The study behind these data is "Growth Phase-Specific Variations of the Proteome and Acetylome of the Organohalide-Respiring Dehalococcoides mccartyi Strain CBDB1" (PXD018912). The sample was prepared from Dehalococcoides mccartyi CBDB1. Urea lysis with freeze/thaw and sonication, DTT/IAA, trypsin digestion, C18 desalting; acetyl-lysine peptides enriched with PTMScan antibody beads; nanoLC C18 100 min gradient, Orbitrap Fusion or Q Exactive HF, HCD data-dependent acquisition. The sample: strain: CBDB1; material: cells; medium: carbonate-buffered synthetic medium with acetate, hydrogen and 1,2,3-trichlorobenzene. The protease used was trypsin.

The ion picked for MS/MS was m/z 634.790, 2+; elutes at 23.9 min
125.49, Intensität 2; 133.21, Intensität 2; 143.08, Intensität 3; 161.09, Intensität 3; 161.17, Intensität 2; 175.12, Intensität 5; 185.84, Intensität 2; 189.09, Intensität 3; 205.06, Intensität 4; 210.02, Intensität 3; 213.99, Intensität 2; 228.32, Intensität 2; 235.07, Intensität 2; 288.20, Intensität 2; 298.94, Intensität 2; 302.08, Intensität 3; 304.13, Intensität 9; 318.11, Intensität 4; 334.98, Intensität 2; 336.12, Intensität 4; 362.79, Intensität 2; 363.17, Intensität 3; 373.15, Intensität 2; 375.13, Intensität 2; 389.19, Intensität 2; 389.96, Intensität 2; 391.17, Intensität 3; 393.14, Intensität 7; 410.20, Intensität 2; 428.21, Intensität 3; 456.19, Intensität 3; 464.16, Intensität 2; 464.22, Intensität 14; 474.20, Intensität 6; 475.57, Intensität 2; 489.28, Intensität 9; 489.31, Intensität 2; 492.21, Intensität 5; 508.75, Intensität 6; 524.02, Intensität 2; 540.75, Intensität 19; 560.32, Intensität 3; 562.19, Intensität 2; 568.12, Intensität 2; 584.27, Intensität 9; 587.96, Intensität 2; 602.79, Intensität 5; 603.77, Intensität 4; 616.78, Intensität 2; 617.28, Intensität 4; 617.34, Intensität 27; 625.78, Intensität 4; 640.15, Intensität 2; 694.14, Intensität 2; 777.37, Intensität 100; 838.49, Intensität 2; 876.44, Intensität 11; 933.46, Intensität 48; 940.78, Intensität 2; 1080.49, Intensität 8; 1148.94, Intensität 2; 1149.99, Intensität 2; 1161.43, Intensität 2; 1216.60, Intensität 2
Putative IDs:
#1 TSM[Oxidation]GVC[Carbamidomethyl]GASNIR: firm
Modified residues: oxidation on M3 and carbamidomethylation on C6; Monoisotopic mass: 1267.5649 Da; Protein: IMP dehydrogenase family protein (cbdbA329, A0A916KLT5); Taxon: Dehalococcoides mccartyi; Observed mass: 1267.565 Da; Order not fixed by the main ion series: S9-N10
Peak assignments:
175.12,y1
288.20,y2
489.28,y4
560.32,y5
617.34,y6
777.37,y7
389.19,y7²⁺
876.44,y8
933.46,y9
1080.49,y10
540.75,y10²⁺
584.27,y11²⁺
189.09,b2
336.12,b3
393.14,b4
492.21,b5
508.75,y10-CH4SO²⁺
318.11,b3-H2O
375.13,b4-H2O
428.21,b5-CH4SO
474.20,b5-H2O
161.09,a2
464.22,a5
602.79,p-CH4SO²⁺
625.78,p-H2O²⁺
205.06,internal M[Oxidation]G
235.07,internal SM[Oxidation]
304.13,internal M[Oxidation]GV
391.17,internal SM[Oxidation]GV